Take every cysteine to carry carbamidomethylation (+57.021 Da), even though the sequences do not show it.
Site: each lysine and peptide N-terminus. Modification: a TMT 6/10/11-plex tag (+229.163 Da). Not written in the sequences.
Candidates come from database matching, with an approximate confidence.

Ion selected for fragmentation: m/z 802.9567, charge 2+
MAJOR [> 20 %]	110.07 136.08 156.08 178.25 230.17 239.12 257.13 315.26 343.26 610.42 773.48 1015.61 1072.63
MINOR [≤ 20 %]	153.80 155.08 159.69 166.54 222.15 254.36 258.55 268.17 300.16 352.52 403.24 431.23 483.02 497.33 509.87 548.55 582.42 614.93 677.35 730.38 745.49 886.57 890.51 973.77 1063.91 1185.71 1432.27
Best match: LPGLYIEGIYTH - 0.99
Modifications: only the fixed ones
Chemical formula: C74[13C]4H118N15[15N]O20
Backbone bonds with an ion: 9 of 11
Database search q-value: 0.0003
Organism: Desulfitobacterium hafniense
Observed mass: 1603.899 Da
Assignments:
m/z 110.07: imm(H)
m/z 136.08: imm(Y)
m/z 155.08: int(PG)
m/z 156.08: y1
m/z 230.17: cleaved tag
m/z 239.12: y2-H2O
m/z 257.13: y2
m/z 268.17: int(PGL)
m/z 300.16: int(IEG)
m/z 315.26: a1
m/z 343.26: b1
m/z 431.23: int(PGLY)
m/z 497.33: b3
m/z 582.42: a4
m/z 610.42: b4
m/z 745.49: a5
m/z 773.48: b5
m/z 886.57: b6
m/z 1015.61: b7
m/z 1072.63: b8

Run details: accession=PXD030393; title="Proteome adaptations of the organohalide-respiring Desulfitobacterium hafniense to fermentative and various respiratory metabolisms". Source species: Desulfitobacterium hafniense DCB-2. Enzyme: trypsin. Spectra from Orbitrap Fusion Lumos, fragmentation method HCD.